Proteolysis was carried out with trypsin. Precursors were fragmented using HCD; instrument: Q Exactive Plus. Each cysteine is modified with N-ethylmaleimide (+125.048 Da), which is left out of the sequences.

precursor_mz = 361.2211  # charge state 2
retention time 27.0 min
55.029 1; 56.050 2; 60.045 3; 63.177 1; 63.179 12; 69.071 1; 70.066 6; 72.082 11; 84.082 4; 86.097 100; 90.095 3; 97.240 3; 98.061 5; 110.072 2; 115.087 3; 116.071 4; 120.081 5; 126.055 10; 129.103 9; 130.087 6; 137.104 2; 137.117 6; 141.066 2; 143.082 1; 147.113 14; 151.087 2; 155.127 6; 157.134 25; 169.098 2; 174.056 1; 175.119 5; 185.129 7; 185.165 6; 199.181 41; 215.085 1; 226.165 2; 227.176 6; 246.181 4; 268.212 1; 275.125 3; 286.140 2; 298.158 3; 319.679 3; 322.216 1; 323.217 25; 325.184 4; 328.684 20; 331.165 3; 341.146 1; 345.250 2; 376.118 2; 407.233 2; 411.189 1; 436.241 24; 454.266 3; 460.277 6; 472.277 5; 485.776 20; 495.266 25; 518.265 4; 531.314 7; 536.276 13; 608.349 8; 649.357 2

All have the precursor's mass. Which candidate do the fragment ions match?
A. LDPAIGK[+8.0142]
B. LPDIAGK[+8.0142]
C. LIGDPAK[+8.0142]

LIGDPAK[+8.0142], choice C.

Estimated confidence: 0.98
Ions assigned: 155.127 [y1], 226.165 [y2], 323.217 [y3], 495.266 [y5], 608.349 [y6], 227.176 [b2], 137.117 [y1-H2O], 199.181 [a2], 169.098 [internal PA], 286.140 [internal IGD], 341.146 [internal GDPA], 70.066 [imm(P)], 86.097 [imm(L/I)]